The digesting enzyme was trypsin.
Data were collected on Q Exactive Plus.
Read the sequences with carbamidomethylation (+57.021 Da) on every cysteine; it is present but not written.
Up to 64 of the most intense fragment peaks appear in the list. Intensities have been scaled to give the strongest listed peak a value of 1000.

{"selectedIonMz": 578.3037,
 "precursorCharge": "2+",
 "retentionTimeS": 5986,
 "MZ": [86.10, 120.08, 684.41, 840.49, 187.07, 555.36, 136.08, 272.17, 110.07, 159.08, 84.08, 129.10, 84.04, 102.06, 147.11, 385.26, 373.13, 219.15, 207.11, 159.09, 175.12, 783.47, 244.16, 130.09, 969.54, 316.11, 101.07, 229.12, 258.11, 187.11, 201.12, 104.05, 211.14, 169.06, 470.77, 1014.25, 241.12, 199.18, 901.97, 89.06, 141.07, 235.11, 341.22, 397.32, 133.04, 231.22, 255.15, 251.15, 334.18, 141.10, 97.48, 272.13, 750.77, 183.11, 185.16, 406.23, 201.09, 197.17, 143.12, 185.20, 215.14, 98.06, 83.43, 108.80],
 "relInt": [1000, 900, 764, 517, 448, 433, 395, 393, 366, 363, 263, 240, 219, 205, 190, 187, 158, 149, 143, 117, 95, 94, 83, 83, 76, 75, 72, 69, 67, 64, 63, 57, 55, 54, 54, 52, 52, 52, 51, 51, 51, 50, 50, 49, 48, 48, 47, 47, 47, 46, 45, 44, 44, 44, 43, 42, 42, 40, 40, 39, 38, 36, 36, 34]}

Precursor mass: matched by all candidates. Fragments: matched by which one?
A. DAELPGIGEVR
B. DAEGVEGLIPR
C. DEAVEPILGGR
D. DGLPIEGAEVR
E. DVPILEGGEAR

Option B, DAEGVEGLIPR. Matched b and y ions stand at 5 for A, 11 for B, 3 for C, 1 for D and 1 for E.

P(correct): 99%
Fragment matches: 84.04 imm. E-H2O; 86.10 imm. L/I; 102.06 imm. E; 159.08 a2; 169.06 b2-H2O; 175.12 y1; 187.07 b2; 201.09 internal AE; 201.12 internal VE-CO; 211.14 internal IP; 229.12 internal VE; 255.15 y2-NH3; 258.11 internal AEG; 272.17 y2; 316.11 b3; 373.13 b4; 385.26 y3; 555.36 y5; 684.41 y6; 783.47 y7; 840.49 y8; 969.54 y9